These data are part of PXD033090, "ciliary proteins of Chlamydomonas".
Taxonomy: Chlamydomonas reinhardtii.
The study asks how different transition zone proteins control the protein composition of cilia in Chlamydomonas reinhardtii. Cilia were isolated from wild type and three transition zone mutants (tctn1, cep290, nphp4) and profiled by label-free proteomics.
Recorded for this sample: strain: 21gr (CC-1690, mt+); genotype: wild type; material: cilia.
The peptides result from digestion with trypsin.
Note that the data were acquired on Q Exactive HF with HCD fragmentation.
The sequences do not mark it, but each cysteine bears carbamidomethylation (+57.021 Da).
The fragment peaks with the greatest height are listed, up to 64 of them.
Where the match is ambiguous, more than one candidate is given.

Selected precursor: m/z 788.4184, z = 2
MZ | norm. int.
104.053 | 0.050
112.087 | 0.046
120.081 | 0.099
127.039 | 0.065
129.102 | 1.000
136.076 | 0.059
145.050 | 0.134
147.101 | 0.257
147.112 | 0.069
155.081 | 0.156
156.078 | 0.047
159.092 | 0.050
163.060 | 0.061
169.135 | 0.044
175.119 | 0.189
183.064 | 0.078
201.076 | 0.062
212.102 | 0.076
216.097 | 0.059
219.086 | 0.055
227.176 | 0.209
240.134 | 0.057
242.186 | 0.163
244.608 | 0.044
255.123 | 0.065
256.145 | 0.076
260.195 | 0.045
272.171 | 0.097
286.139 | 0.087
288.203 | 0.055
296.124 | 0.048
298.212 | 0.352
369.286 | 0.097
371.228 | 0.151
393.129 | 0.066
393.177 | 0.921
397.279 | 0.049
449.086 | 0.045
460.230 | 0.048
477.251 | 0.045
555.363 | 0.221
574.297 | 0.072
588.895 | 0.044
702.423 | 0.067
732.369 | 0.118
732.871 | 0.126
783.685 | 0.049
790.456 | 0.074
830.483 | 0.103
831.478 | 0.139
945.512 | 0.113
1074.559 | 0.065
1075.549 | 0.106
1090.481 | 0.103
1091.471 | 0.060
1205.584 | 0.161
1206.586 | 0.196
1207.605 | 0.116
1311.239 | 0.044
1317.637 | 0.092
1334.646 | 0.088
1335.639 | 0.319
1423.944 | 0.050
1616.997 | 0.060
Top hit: LKEMEDQFPAVIR (prob. 99%)
Calculated mass: 1574.8127 Da
Error: +6.1 ppm
Bond coverage: 9 of 12
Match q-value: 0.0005
Observed mass: 1574.822 Da
Residues whose order the peaks leave open: L1-K2, P9-V11
Peak labels: 104.053 = Imm-M, 112.087 = Imm-R-NH3, 120.081 = Imm-F, 175.119 = y1, 242.186 = b2, 288.203 = y2, 371.228 = b3, 555.363 = y5, 702.423 = y6, 830.483 = y7, 945.512 = y8, 1074.559 = y9, 1205.584 = y10, 1206.586 = y10 13C, 1317.637 = y11-NH3, 1334.646 = y11